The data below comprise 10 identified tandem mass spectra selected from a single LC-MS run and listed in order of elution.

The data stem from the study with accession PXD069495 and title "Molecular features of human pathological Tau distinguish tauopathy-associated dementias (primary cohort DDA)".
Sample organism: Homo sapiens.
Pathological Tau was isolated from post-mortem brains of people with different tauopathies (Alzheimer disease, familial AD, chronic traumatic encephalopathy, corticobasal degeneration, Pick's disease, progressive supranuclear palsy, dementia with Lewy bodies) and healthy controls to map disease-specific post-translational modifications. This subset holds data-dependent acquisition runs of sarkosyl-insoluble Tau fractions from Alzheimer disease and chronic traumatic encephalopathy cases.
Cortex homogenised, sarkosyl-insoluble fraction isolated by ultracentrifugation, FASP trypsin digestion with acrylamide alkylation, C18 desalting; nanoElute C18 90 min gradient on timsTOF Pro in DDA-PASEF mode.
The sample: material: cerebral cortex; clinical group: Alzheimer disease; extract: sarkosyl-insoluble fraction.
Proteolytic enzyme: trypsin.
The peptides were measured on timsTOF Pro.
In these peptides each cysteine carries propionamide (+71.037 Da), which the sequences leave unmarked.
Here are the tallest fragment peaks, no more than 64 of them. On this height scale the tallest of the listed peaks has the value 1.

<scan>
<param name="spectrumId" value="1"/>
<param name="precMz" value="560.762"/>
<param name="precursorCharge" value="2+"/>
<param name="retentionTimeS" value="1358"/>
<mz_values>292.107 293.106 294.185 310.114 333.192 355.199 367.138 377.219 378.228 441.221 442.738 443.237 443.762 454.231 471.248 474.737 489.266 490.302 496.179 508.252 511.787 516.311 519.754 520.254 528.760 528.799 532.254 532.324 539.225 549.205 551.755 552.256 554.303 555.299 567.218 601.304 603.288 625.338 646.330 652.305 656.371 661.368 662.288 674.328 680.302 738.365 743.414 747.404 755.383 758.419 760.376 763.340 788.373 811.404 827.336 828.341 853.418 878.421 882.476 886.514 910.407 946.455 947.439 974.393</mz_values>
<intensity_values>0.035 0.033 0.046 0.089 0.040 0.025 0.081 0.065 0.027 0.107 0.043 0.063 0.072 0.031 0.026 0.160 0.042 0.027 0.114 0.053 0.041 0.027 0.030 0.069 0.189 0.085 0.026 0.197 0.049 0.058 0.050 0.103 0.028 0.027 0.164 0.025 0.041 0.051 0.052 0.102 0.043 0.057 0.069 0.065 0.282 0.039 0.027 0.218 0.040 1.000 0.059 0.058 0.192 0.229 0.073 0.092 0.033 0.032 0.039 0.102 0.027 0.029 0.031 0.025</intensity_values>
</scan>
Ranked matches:
  DGHGEAIM[Oxidation]FK: 0.99
Formula: C48H73N13O16S
Protein match: Protein-arginine deiminase type-2 (PADI2, Q9Y2J8)
Organism: Homo sapiens
Peak identities: 294.19 [y2]; 441.22 [y3]; 554.30 [y4]; 625.34 [y5]; 811.40 [y7]; 474.74 [y8²⁺]; 310.11 [b3]; 367.14 [b4]; 496.18 [b5]; 567.22 [b6]; 680.30 [b7]; 827.34 [b8]; 974.39 [b9]; 377.22 [y3-CH4SO]; 490.30 [y4-CH4SO]; 747.40 [y7-CH4SO]; 442.74 [y8-CH4SO²⁺]; 292.11 [b3-H2O]; 549.21 [b6-H2O]; 662.29 [b7-H2O]; 763.34 [b8-CH4SO]; 910.41 [b9-CH4SO]; 539.23 [a6]; 652.31 [a7]; 528.76 [precursor-CH4SO²⁺]; 551.76 [precursor-H2O²⁺]

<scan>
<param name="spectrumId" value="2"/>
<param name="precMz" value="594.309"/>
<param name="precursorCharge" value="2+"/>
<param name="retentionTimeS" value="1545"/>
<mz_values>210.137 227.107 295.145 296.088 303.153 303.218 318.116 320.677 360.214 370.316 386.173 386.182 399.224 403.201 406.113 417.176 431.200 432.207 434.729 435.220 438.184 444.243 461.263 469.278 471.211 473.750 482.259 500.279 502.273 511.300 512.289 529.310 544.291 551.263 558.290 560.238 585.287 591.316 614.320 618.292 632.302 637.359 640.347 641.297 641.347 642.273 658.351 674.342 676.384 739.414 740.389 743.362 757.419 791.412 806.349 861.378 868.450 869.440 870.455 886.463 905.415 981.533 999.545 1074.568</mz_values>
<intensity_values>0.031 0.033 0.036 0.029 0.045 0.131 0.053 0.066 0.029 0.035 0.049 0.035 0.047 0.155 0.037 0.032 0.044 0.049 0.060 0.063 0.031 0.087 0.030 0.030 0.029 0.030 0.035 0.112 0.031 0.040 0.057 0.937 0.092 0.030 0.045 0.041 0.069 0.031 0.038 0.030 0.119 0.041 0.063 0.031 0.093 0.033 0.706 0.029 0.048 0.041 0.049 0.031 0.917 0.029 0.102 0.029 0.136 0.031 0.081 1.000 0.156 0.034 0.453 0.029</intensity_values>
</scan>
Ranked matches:
  GMIEVEPEKR: 0.99
Formula: C50H86N14O17S
Protein match: Serine/threonine-protein kinase BRSK1 (BRSK1, Q8TDC3)
Organism: Homo sapiens
Peak identities: 303.22 [y2]; 529.31 [y4]; 658.35 [y5]; 757.42 [y6]; 886.46 [y7]; 999.55 [y8]; 500.28 [y8²⁺]; 431.20 [b4]; 511.30 [y4-H2O]; 512.29 [y4-NH3]; 640.35 [y5-H2O]; 320.68 [y5-H2O²⁺]; 739.41 [y6-H2O]; 740.39 [y6-NH3]; 868.45 [y7-H2O]; 869.44 [y7-NH3]; 434.73 [y7-H2O²⁺]; 435.22 [y7-NH3²⁺]; 981.53 [y8-H2O]; 641.30 [b6-H2O]; 403.20 [a4]

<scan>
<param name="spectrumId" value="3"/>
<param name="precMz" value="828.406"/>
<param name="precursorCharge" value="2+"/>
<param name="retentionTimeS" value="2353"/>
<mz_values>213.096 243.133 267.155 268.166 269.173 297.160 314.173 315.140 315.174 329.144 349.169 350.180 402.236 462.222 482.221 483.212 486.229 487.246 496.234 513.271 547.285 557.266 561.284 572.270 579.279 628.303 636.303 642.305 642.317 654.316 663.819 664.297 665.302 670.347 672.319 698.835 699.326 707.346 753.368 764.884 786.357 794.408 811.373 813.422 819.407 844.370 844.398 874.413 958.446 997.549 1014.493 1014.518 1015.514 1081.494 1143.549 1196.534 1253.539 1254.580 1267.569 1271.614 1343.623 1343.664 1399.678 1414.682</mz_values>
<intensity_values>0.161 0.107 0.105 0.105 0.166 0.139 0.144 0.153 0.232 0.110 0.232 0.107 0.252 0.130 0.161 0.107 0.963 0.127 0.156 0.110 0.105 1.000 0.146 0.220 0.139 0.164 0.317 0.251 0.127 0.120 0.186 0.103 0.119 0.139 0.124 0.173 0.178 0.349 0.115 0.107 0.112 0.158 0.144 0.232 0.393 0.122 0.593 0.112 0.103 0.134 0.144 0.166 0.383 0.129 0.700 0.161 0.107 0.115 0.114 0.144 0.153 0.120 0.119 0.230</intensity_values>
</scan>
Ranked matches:
  ELAAQEGLCIAHSDK: 0.99
Formula: C69H114N20O25S
Protein match: Metabotropic glutamate receptor 1 (GRM1, Q13255)
Organism: Homo sapiens
Peak identities: 349.17 [y3]; 486.23 [y4]; 557.27 [y5]; 670.35 [y6]; 844.40 [y7]; 1014.49 [y9]; 1143.55 [y10]; 572.27 [y10²⁺]; 1271.61 [y11]; 636.30 [y11²⁺]; 707.35 [y13²⁺]; 243.13 [b2]; 314.17 [b3]; 513.27 [b5]; 642.31 [b6]; 699.33 [b7]; 654.32 [b12²⁺]; 1254.58 [y11-NH3]; 698.84 [y13-NH3²⁺]; 496.23 [b5-NH3]; 794.41 [b8-H2O]; 819.41 [precursor-H2O²⁺]; 329.14 [internal AQE]

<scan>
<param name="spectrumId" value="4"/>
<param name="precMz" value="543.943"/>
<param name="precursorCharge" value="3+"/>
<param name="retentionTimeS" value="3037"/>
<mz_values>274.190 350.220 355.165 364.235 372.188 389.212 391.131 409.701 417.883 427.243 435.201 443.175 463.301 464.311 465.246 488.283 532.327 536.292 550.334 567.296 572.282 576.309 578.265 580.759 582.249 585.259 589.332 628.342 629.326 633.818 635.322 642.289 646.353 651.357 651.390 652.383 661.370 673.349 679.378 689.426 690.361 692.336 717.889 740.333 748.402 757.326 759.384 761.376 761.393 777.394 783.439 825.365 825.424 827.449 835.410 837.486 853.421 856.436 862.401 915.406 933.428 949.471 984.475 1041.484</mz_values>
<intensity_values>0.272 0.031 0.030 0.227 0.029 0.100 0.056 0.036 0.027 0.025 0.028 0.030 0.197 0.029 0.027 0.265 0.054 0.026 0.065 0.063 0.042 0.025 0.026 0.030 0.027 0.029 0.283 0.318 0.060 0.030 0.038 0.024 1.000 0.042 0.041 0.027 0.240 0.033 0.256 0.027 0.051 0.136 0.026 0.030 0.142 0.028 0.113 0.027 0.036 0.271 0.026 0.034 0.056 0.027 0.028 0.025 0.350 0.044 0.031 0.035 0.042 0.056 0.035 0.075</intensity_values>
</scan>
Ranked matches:
  LLHVSECMGTVDVR: 0.99
Formula: C68H116N20O22S2
Protein match: Sodium/calcium exchanger 2 (SLC8A2, Q9UPR5)
Organism: Homo sapiens
Peak identities: 274.19 [y2]; 389.21 [y3]; 488.28 [y4]; 589.33 [y5]; 646.35 [y6]; 777.39 [y7]; 364.24 [b3]; 463.30 [b4]; 550.33 [b5]; 679.38 [b6]; 853.42 [b7]; 984.48 [b8]; 1041.48 [b9]; 372.19 [y3-NH3]; 628.34 [y6-H2O]; 629.33 [y6-NH3]; 759.38 [y7-H2O]; 933.43 [y8-H2O]; 532.33 [b5-H2O]; 661.37 [b6-H2O]; 835.41 [b7-H2O]; 825.42 [a7]; 350.22 [internal LHV]; 391.13 [internal SEC]

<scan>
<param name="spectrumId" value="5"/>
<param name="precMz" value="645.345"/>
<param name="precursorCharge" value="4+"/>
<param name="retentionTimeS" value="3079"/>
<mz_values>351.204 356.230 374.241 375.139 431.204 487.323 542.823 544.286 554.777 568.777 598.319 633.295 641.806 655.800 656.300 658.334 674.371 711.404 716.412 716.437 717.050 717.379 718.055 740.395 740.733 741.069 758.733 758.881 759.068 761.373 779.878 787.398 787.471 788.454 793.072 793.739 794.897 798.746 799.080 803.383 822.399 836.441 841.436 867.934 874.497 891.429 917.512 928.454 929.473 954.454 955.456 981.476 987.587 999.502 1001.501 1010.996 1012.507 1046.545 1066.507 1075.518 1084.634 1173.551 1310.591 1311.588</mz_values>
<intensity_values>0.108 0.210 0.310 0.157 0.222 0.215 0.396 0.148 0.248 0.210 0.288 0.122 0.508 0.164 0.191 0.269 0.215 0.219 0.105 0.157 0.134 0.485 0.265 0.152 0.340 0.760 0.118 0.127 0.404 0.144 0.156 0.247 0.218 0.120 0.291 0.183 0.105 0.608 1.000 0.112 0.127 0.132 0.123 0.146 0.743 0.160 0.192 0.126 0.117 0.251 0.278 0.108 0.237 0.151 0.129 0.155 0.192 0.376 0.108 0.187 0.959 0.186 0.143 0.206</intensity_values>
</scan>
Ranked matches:
  ALCAEADRLQQSHPLSATQIQVK: 0.99
Formula: C109H184N34O36S
Protein match: Spectrin alpha chain, non-erythrocytic 1 (SPTAN1, Q13813)
Organism: Homo sapiens
Peak identities: 374.24 [y3]; 487.32 [y4]; 716.44 [y6]; 787.47 [y7]; 874.50 [y8]; 987.59 [y9]; 1084.63 [y10]; 542.82 [y10²⁺]; 917.51 [y16²⁺]; 717.05 [y19³⁺]; 740.73 [y20³⁺]; 798.75 [y21³⁺]; 836.44 [y22³⁺]; 356.23 [y3-H2O]; 598.32 [internal PLSATQ]; 741.07 [y20³⁺ M+1]; 799.08 [y21³⁺ M+1]

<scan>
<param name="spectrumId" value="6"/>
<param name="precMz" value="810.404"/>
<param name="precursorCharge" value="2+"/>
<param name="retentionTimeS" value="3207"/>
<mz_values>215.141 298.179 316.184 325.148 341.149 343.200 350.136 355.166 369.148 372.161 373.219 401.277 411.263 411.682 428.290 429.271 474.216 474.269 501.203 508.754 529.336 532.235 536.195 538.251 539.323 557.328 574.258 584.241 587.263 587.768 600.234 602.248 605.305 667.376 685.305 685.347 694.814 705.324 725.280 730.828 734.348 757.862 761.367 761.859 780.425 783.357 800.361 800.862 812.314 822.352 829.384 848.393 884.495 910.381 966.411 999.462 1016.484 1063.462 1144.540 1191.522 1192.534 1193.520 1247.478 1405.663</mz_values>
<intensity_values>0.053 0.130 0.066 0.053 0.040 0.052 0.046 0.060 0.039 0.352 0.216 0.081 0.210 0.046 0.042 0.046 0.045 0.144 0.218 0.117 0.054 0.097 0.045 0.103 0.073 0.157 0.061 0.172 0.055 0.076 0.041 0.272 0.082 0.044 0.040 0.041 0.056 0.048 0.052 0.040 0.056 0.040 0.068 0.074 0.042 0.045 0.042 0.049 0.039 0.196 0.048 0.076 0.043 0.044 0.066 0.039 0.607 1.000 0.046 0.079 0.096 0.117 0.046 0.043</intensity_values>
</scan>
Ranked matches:
  TITLQPGSPCNDFR: 0.90
Formula: C69H110N20O23S
Protein match: Disintegrin and metalloproteinase domain-containing protein 10 (ADAM10, O14672)
Organism: Homo sapiens
Peak identities: 822.35 [y6]; 966.41 [y8]; 1063.46 [y9]; 532.24 [y9²⁺]; 1191.52 [y10]; 1405.66 [y12]; 215.14 [b2]; 316.18 [b3]; 429.27 [b4]; 557.33 [b5]; 587.26 [y10-H2O²⁺]; 694.81 [y12-NH3²⁺]; 298.18 [b3-H2O]; 411.26 [b4-H2O]; 539.32 [b5-H2O]; 780.43 [b8-H2O]; 401.28 [a4]; 529.34 [a5]; 343.20 [internal TLQ]; 587.77 [y10-H2O²⁺ M+1]; 1192.53 [y10 M+1]

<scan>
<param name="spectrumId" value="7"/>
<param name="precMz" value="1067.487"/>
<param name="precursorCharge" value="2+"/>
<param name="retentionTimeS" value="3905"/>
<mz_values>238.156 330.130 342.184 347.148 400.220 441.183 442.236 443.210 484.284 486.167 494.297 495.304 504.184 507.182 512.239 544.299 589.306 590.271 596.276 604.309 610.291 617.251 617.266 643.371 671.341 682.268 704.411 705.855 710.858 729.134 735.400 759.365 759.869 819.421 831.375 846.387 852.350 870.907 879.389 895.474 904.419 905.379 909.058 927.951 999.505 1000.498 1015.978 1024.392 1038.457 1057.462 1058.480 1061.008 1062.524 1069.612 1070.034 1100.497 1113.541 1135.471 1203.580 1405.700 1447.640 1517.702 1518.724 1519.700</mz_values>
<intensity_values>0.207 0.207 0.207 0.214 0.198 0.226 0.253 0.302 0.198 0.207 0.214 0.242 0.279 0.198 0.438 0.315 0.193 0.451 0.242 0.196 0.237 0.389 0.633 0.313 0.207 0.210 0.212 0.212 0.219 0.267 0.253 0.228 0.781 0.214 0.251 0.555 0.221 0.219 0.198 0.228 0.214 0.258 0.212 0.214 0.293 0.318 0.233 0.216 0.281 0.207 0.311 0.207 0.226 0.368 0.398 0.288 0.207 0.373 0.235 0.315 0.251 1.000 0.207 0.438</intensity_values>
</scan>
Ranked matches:
  AEELCPGYSNPNYMYLAK: 0.90
Formula: C95H140N22O30S2
Protein match: Regulator of microtubule dynamics protein 2 (RMDN2, Q96LZ7)
Organism: Homo sapiens
Peak identities: 494.30 [y4]; 999.51 [y8]; 1113.54 [y9]; 1517.70 [y13]; 759.37 [y13²⁺]; 846.39 [y14²⁺]; 330.13 [b3]; 443.21 [b4]; 617.27 [b5]; 1135.47 [b10]; 1058.48 [precursor-H2O²⁺]

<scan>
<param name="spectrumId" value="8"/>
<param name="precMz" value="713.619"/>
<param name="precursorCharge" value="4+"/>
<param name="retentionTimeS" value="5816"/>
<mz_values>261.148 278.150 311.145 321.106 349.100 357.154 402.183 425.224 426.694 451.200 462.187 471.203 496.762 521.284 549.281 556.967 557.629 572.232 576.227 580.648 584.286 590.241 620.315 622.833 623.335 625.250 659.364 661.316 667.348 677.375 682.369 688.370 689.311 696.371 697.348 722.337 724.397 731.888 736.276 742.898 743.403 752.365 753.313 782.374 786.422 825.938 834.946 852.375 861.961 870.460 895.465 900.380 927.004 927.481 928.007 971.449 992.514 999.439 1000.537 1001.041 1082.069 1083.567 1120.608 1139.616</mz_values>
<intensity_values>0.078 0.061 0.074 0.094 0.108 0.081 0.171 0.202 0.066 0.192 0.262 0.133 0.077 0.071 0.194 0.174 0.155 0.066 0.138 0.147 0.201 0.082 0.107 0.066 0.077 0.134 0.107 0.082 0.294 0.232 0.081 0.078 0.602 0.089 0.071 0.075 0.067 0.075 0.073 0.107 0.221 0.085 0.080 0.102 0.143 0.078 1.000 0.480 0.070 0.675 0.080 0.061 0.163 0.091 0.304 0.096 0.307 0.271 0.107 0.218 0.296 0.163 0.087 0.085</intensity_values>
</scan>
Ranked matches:
  VQCCLYFIAPSGHGLKPLDIEFMK: 0.99
Formula: C131H203N31O34S3
Protein match: Septin-7 (SEPTIN7, Q16181)
Organism: Homo sapiens
Peak identities: 278.15 [y2]; 425.22 [y3]; 667.35 [y5]; 782.37 [y6]; 895.47 [y7]; 992.51 [y8]; 496.76 [y8²⁺]; 1120.61 [y9]; 742.90 [y13²⁺]; 786.42 [y14²⁺]; 834.95 [y15²⁺]; 556.97 [y15³⁺]; 870.46 [y16²⁺]; 580.65 [y16³⁺]; 927.00 [y17²⁺]; 1000.54 [y18²⁺]; 1082.07 [y19²⁺]; 402.18 [b3]; 576.23 [b4]; 689.31 [b5]; 852.38 [b6]; 999.44 [b7]; 825.94 [y15-H2O²⁺]; 861.96 [y16-NH3²⁺]; 661.32 [a5]; 971.45 [a7]; 321.11 [internal CC-CO]; 349.10 [internal CC]; 451.20 [internal CLY]; 462.19 [internal CCL]; 549.28 [internal PSGHGL]; 590.24 [internal QCCL]; 625.25 [internal CCLY]; 1001.04 [y18²⁺ M+1]

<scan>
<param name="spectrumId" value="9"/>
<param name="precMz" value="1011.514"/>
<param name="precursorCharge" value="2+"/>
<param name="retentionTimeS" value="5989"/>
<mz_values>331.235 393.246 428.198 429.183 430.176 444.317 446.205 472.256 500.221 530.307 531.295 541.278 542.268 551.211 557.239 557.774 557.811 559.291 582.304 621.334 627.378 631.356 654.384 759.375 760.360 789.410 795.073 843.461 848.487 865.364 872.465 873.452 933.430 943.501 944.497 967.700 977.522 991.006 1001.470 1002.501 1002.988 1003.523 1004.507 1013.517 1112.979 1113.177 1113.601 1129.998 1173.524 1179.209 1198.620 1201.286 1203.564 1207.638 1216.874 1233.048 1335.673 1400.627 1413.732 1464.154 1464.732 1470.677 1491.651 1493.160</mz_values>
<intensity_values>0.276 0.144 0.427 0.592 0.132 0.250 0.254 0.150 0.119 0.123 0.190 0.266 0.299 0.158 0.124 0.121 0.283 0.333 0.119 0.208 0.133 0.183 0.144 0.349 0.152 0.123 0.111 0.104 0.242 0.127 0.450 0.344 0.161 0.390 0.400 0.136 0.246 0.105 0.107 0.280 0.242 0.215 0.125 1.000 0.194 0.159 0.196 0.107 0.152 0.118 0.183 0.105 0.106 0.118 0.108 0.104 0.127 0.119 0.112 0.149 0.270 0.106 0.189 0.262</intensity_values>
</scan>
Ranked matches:
  QMSVIEEDLEEFQLALK: 0.90
Formula: C89H144N20O31S
Protein match: N-terminal EF-hand calcium-binding protein 1 (NECAB1, Q8N987)
Organism: Homo sapiens
Peak identities: 331.24 [y3]; 444.32 [y4]; 848.49 [y7]; 977.52 [y8]; 446.21 [b4]; 559.29 [b5]; 873.45 [y15-NH3²⁺]; 428.20 [b4-H2O]; 429.18 [b4-NH3]; 541.28 [b5-H2O]; 542.27 [b5-NH3]; 531.30 [a5]; 1002.50 [precursor-H2O²⁺]; 1002.99 [precursor-NH3²⁺]

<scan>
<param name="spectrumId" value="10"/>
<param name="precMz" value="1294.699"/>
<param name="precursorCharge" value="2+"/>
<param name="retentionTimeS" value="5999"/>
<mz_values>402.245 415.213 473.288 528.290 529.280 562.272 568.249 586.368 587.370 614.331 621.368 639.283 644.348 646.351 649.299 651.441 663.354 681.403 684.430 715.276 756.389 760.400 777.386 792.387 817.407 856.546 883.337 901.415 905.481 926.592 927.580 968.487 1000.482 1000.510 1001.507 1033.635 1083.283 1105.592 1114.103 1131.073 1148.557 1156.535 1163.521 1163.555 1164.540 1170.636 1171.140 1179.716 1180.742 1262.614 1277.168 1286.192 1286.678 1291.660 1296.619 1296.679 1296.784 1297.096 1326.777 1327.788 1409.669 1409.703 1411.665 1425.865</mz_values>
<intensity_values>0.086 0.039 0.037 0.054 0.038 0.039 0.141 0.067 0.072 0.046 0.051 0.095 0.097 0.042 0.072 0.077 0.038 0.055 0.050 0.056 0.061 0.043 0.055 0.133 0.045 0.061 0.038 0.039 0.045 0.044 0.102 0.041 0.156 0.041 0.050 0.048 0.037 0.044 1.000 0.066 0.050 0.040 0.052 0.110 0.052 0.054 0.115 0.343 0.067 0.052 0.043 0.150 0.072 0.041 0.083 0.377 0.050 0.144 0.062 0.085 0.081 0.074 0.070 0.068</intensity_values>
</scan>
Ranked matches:
  TFIPGQGNNAYVFPGVALGVIAGGIR: 0.90
Formula: C120H186N32O32
Protein match: NADP-dependent malic enzyme, mitochondrial (ME3, Q16798)
Organism: Homo sapiens
Peak identities: 402.25 [y4]; 473.29 [y5]; 586.37 [y6]; 926.59 [y10]; 1179.72 [y13]; 1326.78 [y14]; 1425.87 [y15]; 1114.10 [y23²⁺]; 1170.64 [y24²⁺]; 644.35 [b6]; 1000.48 [b10]; 1163.56 [b11]; 1262.61 [b12]; 1409.67 [b13]; 1105.59 [y23-NH3²⁺]; 1286.19 [precursor-NH3²⁺]; 568.25 [internal PGQGNN]; 1171.14 [y24²⁺ M+1]; 1327.79 [y14 M+1]